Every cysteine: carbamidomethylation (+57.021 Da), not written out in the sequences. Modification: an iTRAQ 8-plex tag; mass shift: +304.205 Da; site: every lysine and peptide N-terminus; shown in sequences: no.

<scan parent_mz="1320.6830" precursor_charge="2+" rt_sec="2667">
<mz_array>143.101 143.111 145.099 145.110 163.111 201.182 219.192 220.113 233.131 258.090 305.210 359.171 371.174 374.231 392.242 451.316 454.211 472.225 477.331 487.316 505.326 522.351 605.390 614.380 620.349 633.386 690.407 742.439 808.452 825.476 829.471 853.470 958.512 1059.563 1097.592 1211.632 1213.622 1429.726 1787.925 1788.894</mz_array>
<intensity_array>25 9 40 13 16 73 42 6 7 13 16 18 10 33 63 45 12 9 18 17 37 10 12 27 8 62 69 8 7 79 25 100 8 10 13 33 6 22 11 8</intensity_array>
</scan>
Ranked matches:
#1 SLQGYPFNPCLTESQYK - 0.99
PTMs: only the fixed ones
Molecular formula: C105[13C]14H182N28[15N]2O35S
Calculated monoisotopic mass: 2639.3515 Da
Matched intensity: 69%
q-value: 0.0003
Measured neutral mass: 2639.351 Da
Peak annotations: 258.090: int PC, 305.210: whole tag, 359.171: int PFN, 371.174: int PCL, 392.242: b1, 451.316: y1, 472.225: int PCLT, 477.331: a2, 487.316: b2-18, 505.326: b2, 605.390: a3, 614.380: y2, 633.386: b3, 690.407: b4, 742.439: y3, 825.476: a5, 829.471: y4, 853.470: b5, 958.512: y5, 1059.563: y6, 1097.592: b7, 1211.632: b8, 1429.726: y9

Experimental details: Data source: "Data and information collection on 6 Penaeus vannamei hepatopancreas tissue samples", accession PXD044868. The sample was obtained from Penaeus vannamei. Sample details: material: hepatopancreas; treatment: white spot syndrome virus infection; time: 12 h post infection. Digested with trypsin. Instrument: Q Exactive HF.